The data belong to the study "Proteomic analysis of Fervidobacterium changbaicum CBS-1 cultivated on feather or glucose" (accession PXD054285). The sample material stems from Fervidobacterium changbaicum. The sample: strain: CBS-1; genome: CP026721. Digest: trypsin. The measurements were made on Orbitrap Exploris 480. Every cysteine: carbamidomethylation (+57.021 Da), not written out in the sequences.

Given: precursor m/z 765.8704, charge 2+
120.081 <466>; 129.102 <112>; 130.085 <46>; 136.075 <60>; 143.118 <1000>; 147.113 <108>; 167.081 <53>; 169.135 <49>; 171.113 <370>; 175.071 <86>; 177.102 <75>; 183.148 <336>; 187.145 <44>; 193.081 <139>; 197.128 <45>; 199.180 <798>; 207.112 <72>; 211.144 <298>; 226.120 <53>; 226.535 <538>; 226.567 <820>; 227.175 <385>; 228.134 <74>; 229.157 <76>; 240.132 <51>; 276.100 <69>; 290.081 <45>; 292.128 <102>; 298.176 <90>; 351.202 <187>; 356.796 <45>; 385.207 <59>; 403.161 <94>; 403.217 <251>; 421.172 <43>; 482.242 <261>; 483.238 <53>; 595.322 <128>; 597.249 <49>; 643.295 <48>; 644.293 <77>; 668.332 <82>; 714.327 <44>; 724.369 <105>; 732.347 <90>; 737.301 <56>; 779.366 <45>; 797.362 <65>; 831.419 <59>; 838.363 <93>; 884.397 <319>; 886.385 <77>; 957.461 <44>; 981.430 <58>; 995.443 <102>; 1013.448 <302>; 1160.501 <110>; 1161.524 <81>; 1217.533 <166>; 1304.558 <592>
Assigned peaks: imm(F) = 120.081, y1-H2O = 129.102, y1-NH3 = 130.085, y1 = 147.113, a2 = 199.180, b2 = 227.175, int. SGF = 292.128, y3 = 351.202, int. CEI = 403.161, int. SGFE = 421.172, y4 = 482.242, y5 = 595.322, y6 = 724.369, y7 = 884.397, y8 = 1013.448, y9 = 1160.501, y10 = 1217.533, y11 = 1304.558
ID: LLSGFECEIMGFK
Match confidence: 99%
Competing matches: -
Mods: only the fixed ones; Molecular formula: C69H107N15O20S2; Precursor mass error: +0.3 ppm; Cleavages seen: 10 of 12; From protein: Hydroxyacid dehydrogenase (CBS1_01925, A0ABX5QQI4); Organism: Fervidobacterium changbaicum